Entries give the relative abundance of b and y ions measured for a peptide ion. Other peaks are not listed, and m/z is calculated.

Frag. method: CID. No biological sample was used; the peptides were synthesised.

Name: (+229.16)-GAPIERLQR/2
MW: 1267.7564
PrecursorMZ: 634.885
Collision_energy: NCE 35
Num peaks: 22
286.685 43 y4^2
287.192 174 b1
303.178 65 y2
351.206 22 y5^2
358.229 413 b2
416.262 304 y3
427.258 195 b6^2
455.282 87 b3
456.275 109 y7^2
483.800 130 b7^2
491.793 65 y8^2
547.830 565 b8^2
568.366 434 b4
572.363 825 y4
697.408 999 b5
701.405 87 y5
814.489 65 y6
853.509 130 b6
911.542 348 y7
966.593 65 b7
982.579 43 y8
1094.652 652 b8

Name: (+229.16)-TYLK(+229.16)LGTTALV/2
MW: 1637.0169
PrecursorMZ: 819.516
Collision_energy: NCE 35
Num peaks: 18
331.218 20 b1
494.281 40 b2
539.357 80 b5^2
567.868 50 b6^2
607.365 30 b3
618.392 170 b7^2
668.916 410 b8^2
674.408 30 y7
704.434 999 b9^2
760.976 839 b10^2
964.623 40 b4
1031.666 50 y8
1077.707 40 b5
1134.729 20 b6
1144.750 30 y9
1235.776 30 b7
1307.814 30 y10
1407.861 10 b9

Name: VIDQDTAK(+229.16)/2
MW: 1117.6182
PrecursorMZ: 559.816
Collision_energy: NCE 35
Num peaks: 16
213.160 170 b2
328.187 160 b3
332.197 10 y4^2
376.276 999 y1
396.227 90 y5^2
447.313 629 y2
453.740 549 y6^2
456.245 80 b4
510.282 120 y7^2
548.361 559 y3
571.272 220 b5
663.387 360 y4
672.320 210 b6
743.357 320 b7
791.446 140 y5
906.473 490 y6

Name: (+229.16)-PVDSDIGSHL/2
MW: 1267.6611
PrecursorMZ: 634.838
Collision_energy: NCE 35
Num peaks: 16
269.161 220 y2
321.166 10 y6^2
356.193 40 y3
413.214 140 y4
426.291 40 b2
526.298 739 y5
541.318 440 b3
569.291 669 b9^2
628.350 80 b4
728.357 260 y7
743.377 999 b5
843.384 30 y8
856.461 190 b6
913.483 170 b7
1000.515 569 b8
1137.574 10 b9

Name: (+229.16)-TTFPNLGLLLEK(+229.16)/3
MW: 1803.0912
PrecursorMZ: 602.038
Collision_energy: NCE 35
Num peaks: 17
331.218 22 b1
366.247 33 y4^2
376.276 999 y1
422.789 11 y5^2
451.300 22 y6^2
505.318 769 y2
564.863 33 y8^2
579.334 176 b3
618.402 450 y3
731.486 88 y4
790.430 11 b5
844.570 11 y5
901.592 22 y6
903.514 22 b6
960.535 88 b7
1073.619 99 b8
1186.703 11 b9

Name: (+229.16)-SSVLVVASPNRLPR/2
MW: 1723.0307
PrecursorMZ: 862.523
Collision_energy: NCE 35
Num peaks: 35
272.172 90 y2
317.202 150 b1
385.256 90 y3
404.234 230 b2
420.246 20 y7^2
455.764 30 y8^2
503.303 390 b3
505.299 20 y9^2
541.357 90 y4
554.833 70 y10^2
611.375 40 y11^2
616.387 989 b4
655.400 60 y5
660.909 100 y12^2
670.398 380 b11^2
704.425 60 y13^2
715.455 999 b5
726.940 300 b12^2
752.453 160 y6
775.467 529 b13^2
814.524 589 b6
839.485 370 y7
885.561 300 b7
910.522 120 y8
972.593 290 b8
1009.590 140 y9
1069.646 30 b9
1108.659 230 y10
1183.688 40 b10
1221.743 100 y11
1320.811 60 y12
1339.790 110 b11
1407.843 50 y13
1452.874 160 b12
1549.926 270 b13

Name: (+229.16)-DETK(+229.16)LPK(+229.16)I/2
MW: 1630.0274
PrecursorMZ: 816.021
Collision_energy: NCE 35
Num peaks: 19
345.197 380 b1
466.776 20 b4^2
474.240 110 b2
489.360 130 y2
523.318 50 b5^2
528.881 60 y5^2
571.845 160 b6^2
575.287 20 b3
579.405 160 y6^2
586.413 659 y3
643.926 999 y7^2
699.497 200 y4
750.474 589 b7^2
932.545 200 b4
1045.629 420 b5
1056.755 80 y5
1142.682 20 b6
1157.802 100 y6
1286.845 70 y7